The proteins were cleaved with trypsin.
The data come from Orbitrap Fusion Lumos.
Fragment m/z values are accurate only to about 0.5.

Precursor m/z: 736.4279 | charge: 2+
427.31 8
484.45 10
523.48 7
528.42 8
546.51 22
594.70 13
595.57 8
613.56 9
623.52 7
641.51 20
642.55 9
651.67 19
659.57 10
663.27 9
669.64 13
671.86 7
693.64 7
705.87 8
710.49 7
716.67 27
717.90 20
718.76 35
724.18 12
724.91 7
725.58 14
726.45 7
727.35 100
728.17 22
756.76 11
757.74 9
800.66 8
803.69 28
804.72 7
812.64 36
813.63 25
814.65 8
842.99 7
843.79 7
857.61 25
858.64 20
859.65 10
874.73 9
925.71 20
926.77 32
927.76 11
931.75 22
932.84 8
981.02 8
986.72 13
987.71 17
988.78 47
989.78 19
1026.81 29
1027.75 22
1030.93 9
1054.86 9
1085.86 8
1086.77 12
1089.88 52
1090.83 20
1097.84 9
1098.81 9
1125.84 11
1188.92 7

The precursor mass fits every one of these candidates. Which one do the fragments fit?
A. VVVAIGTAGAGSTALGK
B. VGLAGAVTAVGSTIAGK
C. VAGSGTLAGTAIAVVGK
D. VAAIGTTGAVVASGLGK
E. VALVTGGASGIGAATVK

Option: E; peptide: VALVTGGASGIGAATVK. Matched b and y fragment ions: 0 for A, 2 for B, 1 for C, 4 for D and 18 for E.

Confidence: 0.99
Interpreted peaks: 546.51 (y6); 659.57 (y7); 716.67 (y8); 803.69 (y9); 874.73 (y10); 931.75 (y11); 988.78 (y12); 1089.88 (y13); 1188.92 (y14); 484.45 (b5); 669.64 (b8); 756.76 (b9); 926.77 (b11); 1054.86 (b13); 1125.84 (b14); 523.48 (b6-18); 1026.81 (a13); 1097.84 (a14); 651.67 (y15^2 or b8-18); 727.35 (p-18^2); 804.72 (y9 13C); 927.76 (b11 13C); 932.84 (y11 13C); 989.78 (y12 13C); 1090.83 (y13 13C)